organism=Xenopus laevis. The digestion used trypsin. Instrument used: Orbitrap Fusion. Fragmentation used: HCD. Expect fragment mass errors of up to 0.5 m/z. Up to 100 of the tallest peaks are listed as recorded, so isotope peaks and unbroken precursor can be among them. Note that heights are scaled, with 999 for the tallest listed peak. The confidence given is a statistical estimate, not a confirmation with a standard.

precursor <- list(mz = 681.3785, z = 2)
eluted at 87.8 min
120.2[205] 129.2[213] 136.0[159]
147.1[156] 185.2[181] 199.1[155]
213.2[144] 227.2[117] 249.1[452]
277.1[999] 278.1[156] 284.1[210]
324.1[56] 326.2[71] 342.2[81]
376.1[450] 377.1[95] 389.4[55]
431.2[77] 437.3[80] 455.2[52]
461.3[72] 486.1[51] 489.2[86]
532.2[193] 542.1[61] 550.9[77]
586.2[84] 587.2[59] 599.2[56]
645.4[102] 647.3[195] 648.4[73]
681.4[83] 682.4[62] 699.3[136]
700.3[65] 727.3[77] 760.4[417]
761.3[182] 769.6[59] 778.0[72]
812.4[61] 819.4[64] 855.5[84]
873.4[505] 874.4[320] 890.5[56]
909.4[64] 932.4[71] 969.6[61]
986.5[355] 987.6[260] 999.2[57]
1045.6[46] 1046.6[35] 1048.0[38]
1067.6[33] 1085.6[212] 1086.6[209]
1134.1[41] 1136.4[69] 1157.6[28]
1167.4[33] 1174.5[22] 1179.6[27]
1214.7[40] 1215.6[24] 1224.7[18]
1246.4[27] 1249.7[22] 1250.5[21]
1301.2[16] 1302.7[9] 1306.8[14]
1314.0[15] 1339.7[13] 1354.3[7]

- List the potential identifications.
  FEVILIDTFHK
Probability: 99%

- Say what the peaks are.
  147.1: y1
284.1: y2
431.2: y3
532.2: y4
647.3: y5
324.1: y5++
760.4: y6
873.4: y7
437.3: y7++
986.5: y8
1085.6: y9
1214.7: y10
277.1: b2
376.1: b3
489.2: b4
1215.6: b10
855.5: y7-H2O
969.6: y8-NH3
1067.6: y9-H2O
812.4: b7-H2O
249.1: a2
461.3: a4
377.1: b3 isotope
648.4: y5 isotope
761.3: y6 isotope
874.4: y7 isotope
987.6: y8 isotope

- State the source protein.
  Ribosomal protein L15 (rpl15.S, A0A1L8FRG2), residues 130 to 140.

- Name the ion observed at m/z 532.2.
  m/z 532.2 is identified as y4, representing the last 4 residues (TFHK), charge 1+.

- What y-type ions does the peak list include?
  y1, y2, y3, y4, y5, y6, y7, y8, y9 and y10.

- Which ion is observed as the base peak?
  The ion b2 accounts for m/z 277.1: the first 2 residues (FE), charge 1+.